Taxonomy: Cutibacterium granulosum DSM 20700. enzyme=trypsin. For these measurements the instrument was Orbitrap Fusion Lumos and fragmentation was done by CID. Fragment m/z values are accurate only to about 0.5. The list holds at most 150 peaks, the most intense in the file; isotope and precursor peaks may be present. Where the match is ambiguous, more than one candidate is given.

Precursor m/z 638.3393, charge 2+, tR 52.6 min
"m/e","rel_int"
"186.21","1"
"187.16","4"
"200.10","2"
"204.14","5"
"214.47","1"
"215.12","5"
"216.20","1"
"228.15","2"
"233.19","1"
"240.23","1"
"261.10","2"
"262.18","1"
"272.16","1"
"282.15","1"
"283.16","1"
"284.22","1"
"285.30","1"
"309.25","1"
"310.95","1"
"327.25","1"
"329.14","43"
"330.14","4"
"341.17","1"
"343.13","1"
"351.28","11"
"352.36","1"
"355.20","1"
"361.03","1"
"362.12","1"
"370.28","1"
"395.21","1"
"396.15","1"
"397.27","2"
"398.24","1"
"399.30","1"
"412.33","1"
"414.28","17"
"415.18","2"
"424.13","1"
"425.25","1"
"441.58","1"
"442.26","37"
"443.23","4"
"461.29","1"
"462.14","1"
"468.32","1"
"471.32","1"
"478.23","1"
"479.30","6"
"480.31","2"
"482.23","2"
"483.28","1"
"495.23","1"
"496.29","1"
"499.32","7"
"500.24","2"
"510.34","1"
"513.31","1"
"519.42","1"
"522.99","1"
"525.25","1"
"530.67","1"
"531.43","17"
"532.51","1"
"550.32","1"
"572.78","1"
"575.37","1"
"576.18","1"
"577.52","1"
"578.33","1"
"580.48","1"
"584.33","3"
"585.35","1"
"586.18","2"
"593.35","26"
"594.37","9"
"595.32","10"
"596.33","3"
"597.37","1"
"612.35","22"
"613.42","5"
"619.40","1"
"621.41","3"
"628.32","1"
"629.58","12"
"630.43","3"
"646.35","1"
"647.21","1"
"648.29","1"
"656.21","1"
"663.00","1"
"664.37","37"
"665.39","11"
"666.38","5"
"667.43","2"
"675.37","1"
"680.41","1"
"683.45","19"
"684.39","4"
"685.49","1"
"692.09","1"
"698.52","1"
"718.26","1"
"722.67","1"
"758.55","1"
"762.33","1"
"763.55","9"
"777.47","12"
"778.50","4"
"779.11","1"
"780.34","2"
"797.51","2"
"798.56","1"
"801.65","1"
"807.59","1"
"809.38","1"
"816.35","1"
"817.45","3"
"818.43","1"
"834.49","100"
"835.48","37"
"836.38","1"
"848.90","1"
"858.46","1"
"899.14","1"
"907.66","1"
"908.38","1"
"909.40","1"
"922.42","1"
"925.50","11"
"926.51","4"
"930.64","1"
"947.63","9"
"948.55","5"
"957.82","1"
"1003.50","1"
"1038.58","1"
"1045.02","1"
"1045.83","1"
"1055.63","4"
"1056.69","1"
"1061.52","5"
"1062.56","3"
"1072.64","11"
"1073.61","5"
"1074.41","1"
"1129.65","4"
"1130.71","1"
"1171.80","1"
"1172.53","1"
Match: DVNIGLANQFGK
Confidence: 99%
PTMs: none
Chemical formula: C56H90N16O18
Cleavages seen: 10 of 11
From protein: Nucleotide sugar dehydrogenase (H641_03702, U1GK67)
Stretches of unproven order: D1-V2
Fragment matches:
ion	m/z
y2+	204.14
b2+	215.12
b3+	329.14
y3+	351.28
y3+ isotope	352.36
a4+	414.28
b4+	442.26
b4+ isotope	443.23
y4+	479.30
y4+ isotope	480.31
b5-NH3+	482.23
b5+	499.32
b5+ isotope	500.24
y10++	531.43
a6+	584.33
y5+	593.35
b6-NH3+	595.32
b6-NH3+ isotope	596.33
b6+	612.35
b6+ isotope	613.42
parent-H2O++	629.58
y6+	664.37
b7+	683.45
b7+ isotope	684.39
y7+	777.47
y7+ isotope	778.50
y8-NH3+	817.45
y8-NH3+ isotope	818.43
y8+	834.49
y8+ isotope	835.48
b9+	925.50
b9+ isotope	926.51
y9+	947.63
y9+ isotope	948.55
b10-NH3+	1055.63
b10-NH3+ isotope	1056.69
y10+	1061.52
y10+ isotope	1062.56
b10+	1072.64
b10+ isotope	1073.61
b11+	1129.65
b11+ isotope	1130.71